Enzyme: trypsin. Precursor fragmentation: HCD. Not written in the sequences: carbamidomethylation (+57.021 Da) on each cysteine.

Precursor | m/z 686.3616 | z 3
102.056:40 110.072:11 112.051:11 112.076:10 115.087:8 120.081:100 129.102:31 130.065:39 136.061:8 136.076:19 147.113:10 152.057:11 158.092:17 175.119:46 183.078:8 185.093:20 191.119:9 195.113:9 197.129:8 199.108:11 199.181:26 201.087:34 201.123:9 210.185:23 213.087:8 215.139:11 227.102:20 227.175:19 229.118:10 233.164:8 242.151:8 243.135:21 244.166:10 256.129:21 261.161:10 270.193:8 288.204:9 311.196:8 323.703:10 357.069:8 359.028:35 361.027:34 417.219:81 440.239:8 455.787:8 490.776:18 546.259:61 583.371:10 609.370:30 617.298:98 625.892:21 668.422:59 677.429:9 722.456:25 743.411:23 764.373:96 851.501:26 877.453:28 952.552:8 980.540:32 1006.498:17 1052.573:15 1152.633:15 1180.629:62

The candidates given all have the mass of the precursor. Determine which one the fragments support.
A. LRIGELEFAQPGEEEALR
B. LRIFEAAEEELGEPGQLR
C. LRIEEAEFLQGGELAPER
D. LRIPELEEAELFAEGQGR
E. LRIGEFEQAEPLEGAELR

The answer is D. Looking at matched b and y ions, we get 3 for A, 4 for B, 3 for C, 14 for D and 3 for E.

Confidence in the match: 99%
Interpreted peaks: {"102.056": "immonium E", "120.081": "immonium F", "158.092": "y1-NH3", "175.119": "y1", "183.078": "internal EA-H2O", "199.108": "internal PE-CO", "201.087": "internal EA", "215.139": "internal EL-CO", "227.102": "internal PE", "233.164": "internal LF-CO", "243.135": "internal EL", "261.161": "internal LF", "270.193": "b2", "417.219": "y4", "490.776": "b8++", "546.259": "y5", "609.370": "b5", "617.298": "y6", "722.456": "b6", "764.373": "y7", "851.501": "b7", "877.453": "y8", "952.552": "a8", "980.540": "b8", "1006.498": "y9", "1152.633": "a10", "1180.629": "b10"}